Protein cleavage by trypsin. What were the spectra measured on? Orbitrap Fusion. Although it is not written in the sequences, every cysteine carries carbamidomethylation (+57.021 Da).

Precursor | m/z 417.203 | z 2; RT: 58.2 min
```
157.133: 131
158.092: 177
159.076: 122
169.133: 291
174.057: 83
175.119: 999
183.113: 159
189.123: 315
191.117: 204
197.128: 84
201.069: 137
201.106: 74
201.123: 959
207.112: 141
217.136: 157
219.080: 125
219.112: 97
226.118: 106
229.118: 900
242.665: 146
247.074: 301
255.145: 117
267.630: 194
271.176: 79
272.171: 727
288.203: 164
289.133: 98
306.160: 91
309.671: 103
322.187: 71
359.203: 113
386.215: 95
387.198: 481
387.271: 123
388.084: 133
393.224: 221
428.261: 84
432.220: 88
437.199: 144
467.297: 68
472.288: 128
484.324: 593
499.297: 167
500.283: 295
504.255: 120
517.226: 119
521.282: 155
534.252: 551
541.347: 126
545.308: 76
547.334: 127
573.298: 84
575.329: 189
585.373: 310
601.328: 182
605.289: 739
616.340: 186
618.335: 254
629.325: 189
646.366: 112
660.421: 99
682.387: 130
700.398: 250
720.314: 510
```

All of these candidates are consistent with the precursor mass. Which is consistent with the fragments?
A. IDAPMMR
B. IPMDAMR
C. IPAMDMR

It is A, IDAPMMR. In terms of matched b and y ions, the counts are 8 for A, 3 for B and 3 for C.

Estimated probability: 0.99
Fragment annotation:
| m/z | ion |
|---|---|
| 175.119 | y1 |
| 201.123 | a2 |
| 229.118 | b2 |
| 605.289 | y5 |
| 534.252 | y4 |
| 720.314 | y6 |
| 267.630 | y4^2+ |
| 158.092 | y1-NH3 |
| 437.199 | y3 |
| 517.226 | y4-NH3 |
| 289.133 | y2-NH3 |
| 306.160 | y2 |
Further peaks fit a co-eluting peptide: MDTPVLR [z=2] - b2 247.074, y2 288.203, y3 387.271, y4 484.324, y5 585.373, y6 700.398